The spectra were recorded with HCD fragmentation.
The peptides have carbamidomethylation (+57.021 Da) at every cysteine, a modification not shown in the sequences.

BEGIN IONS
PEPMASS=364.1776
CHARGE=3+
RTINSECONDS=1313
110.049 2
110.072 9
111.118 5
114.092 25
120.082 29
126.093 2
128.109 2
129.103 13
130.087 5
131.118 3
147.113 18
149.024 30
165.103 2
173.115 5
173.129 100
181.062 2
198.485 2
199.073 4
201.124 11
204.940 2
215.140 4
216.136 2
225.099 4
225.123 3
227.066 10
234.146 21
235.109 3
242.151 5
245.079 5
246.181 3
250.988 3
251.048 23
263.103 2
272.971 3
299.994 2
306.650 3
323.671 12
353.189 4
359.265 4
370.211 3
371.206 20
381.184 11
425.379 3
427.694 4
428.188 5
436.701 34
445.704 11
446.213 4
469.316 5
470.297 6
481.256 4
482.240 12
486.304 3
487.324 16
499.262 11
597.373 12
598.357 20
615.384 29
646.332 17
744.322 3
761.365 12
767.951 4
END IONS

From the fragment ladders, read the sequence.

The precursor sits at m/z 364.1776 with charge 3+, so the neutral mass is 1089.511 Da.

Series: y; read from: C-terminus; start: water plus a proton (19.018):
y1 147.113: +128.095 = K
y2 234.146: +87.033 = S
y3 371.206: +137.060 = H
y4 499.262: +128.056 = Q
y5 646.332: +147.070 = F
y6 761.365: +115.033 = D
What remains between the final y ion and the whole peptide (MH+)? 329.15 = unidentified residues

Together the steps give {329.15}DFQHSK, with each open stretch written as its mass.

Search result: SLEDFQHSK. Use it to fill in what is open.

329.15: SLE, 329.159 by calculation
The peptide's calculated mass is 1089.509 Da.

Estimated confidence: very strong
Fragment matches: Imm-H = 110.072, Imm-F = 120.082, y1-H2O = 129.103, y1-NH3 = 130.087, y1 = 147.113, a2 = 173.129, b2 = 201.124, y2-H2O = 216.136, internal HS = 225.099, internal ED-H2O = 227.066, y2 = 234.146, internal DF-CO = 235.109, internal ED = 245.079, internal DF = 263.103, y5++ = 323.671, y3 = 371.206, y6++ = 381.184, y7-H2O++ = 436.701, y7++ = 445.704, y4-H2O = 481.256, y4-NH3 = 482.240, y4 = 499.262, y5 = 646.332, y6 = 761.365